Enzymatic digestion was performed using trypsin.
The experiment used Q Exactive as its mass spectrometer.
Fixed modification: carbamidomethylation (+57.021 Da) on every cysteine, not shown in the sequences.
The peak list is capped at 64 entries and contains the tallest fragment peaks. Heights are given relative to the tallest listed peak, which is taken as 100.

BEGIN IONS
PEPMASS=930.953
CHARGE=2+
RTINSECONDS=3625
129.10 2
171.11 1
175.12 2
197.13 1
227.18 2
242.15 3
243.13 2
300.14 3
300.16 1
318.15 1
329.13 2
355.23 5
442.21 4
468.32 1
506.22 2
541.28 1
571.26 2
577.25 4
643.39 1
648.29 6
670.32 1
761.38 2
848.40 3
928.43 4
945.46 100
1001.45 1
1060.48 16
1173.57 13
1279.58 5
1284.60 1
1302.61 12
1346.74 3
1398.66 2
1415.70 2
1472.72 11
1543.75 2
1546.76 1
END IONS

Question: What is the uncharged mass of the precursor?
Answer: Neutral mass = 2 × (m/z − 1.00728) = 1859.891 Da.

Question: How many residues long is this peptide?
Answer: Residue count: 18.

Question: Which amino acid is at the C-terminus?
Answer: R (arginine).

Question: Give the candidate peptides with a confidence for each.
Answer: VSMAGLELDPSLAAGNCR
ID confidence: confident

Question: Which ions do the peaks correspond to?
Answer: {"int. GL": 171.11, "y1": 175.12, "int. AGL": 242.15, "int. LE": 243.13, "b3-H2O": 300.14, "int. GLE": 300.16, "b3": 318.15, "y4": 506.22, "b6-H2O": 541.28, "y5": 577.25, "y6": 648.29, "b7-H2O": 670.32, "y7": 761.38, "y8": 848.40, "y9-NH3": 928.43, "y9": 945.46, "y10": 1060.48, "y11": 1173.57, "y12-H2O": 1284.60, "y12": 1302.61, "y13": 1415.70, "y14": 1472.72, "y15": 1543.75}

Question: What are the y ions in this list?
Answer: y1, y4, y5, y6, y7, y8, y9, y10, y11, y12, y13, y14 and y15.

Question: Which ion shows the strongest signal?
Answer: The ion observed at m/z 945.46 is y9. It represents the last 9 residues (PSLAAGNCR), charge 1+.